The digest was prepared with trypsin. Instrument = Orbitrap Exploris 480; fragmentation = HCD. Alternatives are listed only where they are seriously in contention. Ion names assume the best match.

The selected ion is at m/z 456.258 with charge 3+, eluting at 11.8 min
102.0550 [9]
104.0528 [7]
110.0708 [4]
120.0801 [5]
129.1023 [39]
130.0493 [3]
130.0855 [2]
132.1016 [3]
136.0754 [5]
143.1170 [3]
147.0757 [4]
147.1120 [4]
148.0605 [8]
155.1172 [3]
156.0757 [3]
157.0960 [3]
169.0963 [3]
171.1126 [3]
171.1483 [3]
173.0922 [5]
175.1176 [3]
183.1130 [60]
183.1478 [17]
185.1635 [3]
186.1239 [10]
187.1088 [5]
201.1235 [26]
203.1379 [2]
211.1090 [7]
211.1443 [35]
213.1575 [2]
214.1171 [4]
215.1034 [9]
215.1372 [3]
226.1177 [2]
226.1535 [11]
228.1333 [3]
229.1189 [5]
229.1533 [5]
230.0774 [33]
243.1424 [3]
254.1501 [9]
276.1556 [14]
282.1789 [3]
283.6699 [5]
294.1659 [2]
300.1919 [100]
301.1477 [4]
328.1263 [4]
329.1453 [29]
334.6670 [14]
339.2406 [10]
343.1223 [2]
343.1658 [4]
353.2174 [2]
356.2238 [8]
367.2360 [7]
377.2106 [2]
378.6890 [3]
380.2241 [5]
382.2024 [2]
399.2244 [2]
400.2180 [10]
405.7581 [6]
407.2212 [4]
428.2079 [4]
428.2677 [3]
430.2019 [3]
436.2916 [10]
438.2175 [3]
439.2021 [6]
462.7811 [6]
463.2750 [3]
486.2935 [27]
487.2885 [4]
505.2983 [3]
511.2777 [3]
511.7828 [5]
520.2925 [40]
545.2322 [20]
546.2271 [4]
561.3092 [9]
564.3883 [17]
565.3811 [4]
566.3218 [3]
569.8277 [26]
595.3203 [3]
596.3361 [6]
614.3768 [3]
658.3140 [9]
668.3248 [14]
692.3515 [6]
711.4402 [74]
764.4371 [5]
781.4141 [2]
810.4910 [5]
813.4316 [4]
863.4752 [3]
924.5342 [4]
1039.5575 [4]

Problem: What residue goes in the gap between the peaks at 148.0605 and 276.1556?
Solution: Observed difference: 128.0951. Matching residue: lysine (K). Residue mass: 128.0950.

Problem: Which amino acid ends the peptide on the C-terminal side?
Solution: E (glutamate).

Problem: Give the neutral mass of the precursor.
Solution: 1365.752 Da, obtained as 3 × (m/z − 1.00728).

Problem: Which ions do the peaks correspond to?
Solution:
102.0550 a1
130.0493 y1-H2O
148.0605 y1
183.1478 internal PI-CO
186.1239 internal NV-CO
187.1088 internal VD-CO
201.1235 a2
211.1090 b2-H2O
211.1443 internal PI
214.1171 internal NV
215.1034 internal VD
226.1535 internal PK
229.1189 b2
230.0774 internal DN
276.1556 y2
300.1919 a3
329.1453 internal VDN
339.2406 internal KPI
356.2238 y6 2+
405.7581 y7 2+
436.2916 internal PKPI
462.7811 y8 2+
486.2935 y4
511.7828 y9-NH3 2+
520.2925 y9 2+
561.3092 y10-NH3 2+
564.3883 internal PKPIK
569.8277 y10 2+
711.4402 y6

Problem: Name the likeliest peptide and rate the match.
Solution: EVVDNVPKPIKE (near certain)

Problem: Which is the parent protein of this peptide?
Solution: Large ribosomal subunit protein bL12 (rplL, A0A1M4YWK0, Desulfofundulus australicus), residues 93 to 104; the same sequence is also encoded elsewhere (other genes: 1).

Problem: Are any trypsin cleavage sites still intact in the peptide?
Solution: Yes; the enzyme missed 1, after K11.

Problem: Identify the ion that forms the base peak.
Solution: The peak at m/z 300.1919 is assigned to a3, which represents the first 3 residues (EVV), charge 1+, minus CO.

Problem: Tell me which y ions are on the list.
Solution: y1, y2, y4, y6, y7, y8, y9 and y10.